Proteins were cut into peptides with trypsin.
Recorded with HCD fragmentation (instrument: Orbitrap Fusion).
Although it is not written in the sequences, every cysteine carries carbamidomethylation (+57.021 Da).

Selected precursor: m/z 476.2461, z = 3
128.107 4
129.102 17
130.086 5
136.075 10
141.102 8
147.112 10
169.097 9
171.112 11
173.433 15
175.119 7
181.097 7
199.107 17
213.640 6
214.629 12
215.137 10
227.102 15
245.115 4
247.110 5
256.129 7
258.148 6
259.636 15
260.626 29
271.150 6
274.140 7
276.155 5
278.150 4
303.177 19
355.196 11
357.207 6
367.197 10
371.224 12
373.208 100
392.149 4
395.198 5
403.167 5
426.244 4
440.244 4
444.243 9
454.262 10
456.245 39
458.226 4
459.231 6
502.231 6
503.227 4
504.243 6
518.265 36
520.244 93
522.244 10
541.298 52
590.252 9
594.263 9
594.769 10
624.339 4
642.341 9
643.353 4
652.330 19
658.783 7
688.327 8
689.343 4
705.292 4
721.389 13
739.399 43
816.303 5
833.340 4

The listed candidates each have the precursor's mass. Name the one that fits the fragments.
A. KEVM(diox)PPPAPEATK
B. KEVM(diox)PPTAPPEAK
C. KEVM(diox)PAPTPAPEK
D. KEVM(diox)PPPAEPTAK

Answer: C

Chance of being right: 90%
Fragment annotation:
373.208: y3
520.244: b4
541.298: y5
739.399: y7
260.626: b4++
199.107: PT internal
129.102: y1-H2O
227.102: PE internal
721.389: y7-H2O
171.112: PT-CO internal
355.196: y3-H2O
147.112: y1
367.197: PAPT internal
444.243: y4
169.097: PA internal
642.341: y6
141.102: PA-CO internal
688.327: b6
181.097: PT-H2O internal
271.150: y5++
258.148: b2
502.231: b4-H2O
357.207: b3
130.086: y1-NH3
276.155: y2
624.339: y6-H2O
392.149: EVM(diox) internal